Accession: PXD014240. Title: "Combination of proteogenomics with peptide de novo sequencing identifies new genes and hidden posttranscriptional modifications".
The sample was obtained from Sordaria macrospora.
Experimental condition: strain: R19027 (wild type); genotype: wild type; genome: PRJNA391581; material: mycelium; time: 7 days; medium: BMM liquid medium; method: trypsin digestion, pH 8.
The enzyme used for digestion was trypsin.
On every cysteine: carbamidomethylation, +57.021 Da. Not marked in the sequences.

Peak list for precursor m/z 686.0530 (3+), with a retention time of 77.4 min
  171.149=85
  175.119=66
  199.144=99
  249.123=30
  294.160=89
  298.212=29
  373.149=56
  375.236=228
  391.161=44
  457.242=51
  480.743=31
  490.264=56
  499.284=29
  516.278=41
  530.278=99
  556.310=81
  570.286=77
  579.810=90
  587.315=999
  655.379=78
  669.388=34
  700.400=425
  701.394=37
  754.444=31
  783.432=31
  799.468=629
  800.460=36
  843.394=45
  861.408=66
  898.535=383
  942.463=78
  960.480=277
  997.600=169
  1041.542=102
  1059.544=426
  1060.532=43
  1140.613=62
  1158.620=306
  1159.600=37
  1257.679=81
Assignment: EFNLGKGDVVVVVLPDSIR
ID confidence: near certain
PTMs: none
Formula: C93H154N24O28
Matched intensity: 91%
Backbone bonds with an ion: 11 of 18
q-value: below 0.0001
Order not fixed by the main ion series: E1-N3, L4-D8, S17-I18
What each peak is:
ion	m/z
y5	587.315
y7	799.468
b10	1059.544
y6	700.400
y8	898.535
b11	1158.620
b9	960.480
y3	375.236
y9	997.600
b10-H2O	1041.542
b10^2	530.278
internal VV	199.144
b11^2	579.810
y5^2	294.160
internal VV-CO	171.149
b12	1257.679
b9-H2O	942.463
y5-NH3	570.286
b8	861.408
y1	175.119
b11-H2O	1140.613
y4	490.264
b3-H2O	373.149
b8-H2O	843.394
b3	391.161
b9^2	480.743
a2	249.123
internal VVV	298.212